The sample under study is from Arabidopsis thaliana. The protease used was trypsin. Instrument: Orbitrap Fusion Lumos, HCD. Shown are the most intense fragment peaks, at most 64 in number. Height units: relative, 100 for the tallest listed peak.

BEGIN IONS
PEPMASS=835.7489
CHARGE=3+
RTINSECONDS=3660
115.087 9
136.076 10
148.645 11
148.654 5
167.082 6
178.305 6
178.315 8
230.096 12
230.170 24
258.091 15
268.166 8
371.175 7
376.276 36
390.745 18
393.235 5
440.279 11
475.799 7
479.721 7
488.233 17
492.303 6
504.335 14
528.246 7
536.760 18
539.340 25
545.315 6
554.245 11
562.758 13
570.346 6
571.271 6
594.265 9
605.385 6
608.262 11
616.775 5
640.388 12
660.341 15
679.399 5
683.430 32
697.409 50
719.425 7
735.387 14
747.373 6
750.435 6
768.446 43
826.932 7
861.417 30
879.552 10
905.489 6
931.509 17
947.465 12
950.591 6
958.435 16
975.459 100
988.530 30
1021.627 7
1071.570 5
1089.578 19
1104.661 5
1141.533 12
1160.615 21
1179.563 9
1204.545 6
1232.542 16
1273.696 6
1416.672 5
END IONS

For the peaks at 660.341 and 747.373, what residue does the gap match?
Gap: 87.032 | Match: serine (S) | Residue mass: 87.032

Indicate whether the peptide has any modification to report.
Yes, modified as follows: a TMT 6/10/11-plex tag on the N-terminus, carbamidomethylation on C9 and a TMT 6/10/11-plex tag on K19.

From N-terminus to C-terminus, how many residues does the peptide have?
19 amino acid residues.

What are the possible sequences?
  [TMT6plex]-VSEDSNNPC[Carbamidomethyl]IATGYAGTYK[TMT6plex] (prob. 0.99)

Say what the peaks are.
* 136.076 = imm(Y)
* 230.096 = internal-PC[Carbamidomethyl]-CO
* 230.170 = whole tag
* 258.091 = internal-PC[Carbamidomethyl]
* 371.175 = internal-PC[Carbamidomethyl]I
* 376.276 = y1
* 539.340 = y2
* 545.315 = b3
* 640.388 = y3
* 660.341 = b4
* 679.399 = y4-H2O
* 697.409 = y4
* 747.373 = b5
* 750.435 = y5-H2O
* 768.446 = y5
* 861.417 = b6
* 931.509 = y6
* 947.465 = a7
* 958.435 = b7-NH3
* 975.459 = b7
* 988.530 = y7
* 1071.570 = y8-H2O
* 1089.578 = y8
* 1160.615 = y9
* 1204.545 = a9
* 1232.542 = b9
* 1273.696 = y10
* 1416.672 = b11

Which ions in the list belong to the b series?
b3, b4, b5, b6, b7, b9 and b11.

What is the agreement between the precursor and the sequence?
A theoretical m/z of 835.7492 puts the error at -0.4 ppm.

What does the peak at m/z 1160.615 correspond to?
m/z 1160.615 = y9; the last 9 residues (ATGYAGTYK), charge 1+.